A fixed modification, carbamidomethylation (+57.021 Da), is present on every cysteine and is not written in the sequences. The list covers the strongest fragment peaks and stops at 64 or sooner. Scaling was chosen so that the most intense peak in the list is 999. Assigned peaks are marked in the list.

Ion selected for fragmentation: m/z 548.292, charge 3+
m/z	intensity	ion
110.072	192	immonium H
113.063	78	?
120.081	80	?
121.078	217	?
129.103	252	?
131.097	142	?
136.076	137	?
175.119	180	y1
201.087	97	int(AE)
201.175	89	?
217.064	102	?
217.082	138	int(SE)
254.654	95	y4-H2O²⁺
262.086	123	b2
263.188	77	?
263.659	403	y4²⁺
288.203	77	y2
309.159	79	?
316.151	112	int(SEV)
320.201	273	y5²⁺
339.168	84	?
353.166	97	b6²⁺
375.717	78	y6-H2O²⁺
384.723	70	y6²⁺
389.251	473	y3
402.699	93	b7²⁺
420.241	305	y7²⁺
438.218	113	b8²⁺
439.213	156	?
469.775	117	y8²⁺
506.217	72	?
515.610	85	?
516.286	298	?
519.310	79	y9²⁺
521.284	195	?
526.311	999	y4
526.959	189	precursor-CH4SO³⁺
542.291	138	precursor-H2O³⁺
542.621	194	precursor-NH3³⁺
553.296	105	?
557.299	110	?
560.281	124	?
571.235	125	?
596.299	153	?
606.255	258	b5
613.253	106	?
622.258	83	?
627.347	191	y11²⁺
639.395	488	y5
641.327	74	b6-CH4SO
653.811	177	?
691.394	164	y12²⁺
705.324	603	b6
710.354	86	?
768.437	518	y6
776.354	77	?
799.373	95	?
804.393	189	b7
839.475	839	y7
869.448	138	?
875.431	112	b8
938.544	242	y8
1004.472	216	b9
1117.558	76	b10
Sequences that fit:
1. M[+15.9949]NKSEVVAEIHTLR (prob. 99%)
Modified residues: oxidation on M1
Chemical formula: C69H119N21O23S
Protein: Acetyl-CoA carboxylase 1 (ACC1, Q38970)
Residues: 622-635
Measured neutral mass: 1641.854 Da

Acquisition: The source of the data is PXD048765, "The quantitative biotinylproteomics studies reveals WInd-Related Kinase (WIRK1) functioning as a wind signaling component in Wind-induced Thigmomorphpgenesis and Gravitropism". Organism of origin: Arabidopsis thaliana. Sample conditions: material: aerial parts; treatment: wind 4 m/s for 5 min; genotype: MKK1-TurboID transgenic. The data come from Orbitrap Fusion Lumos.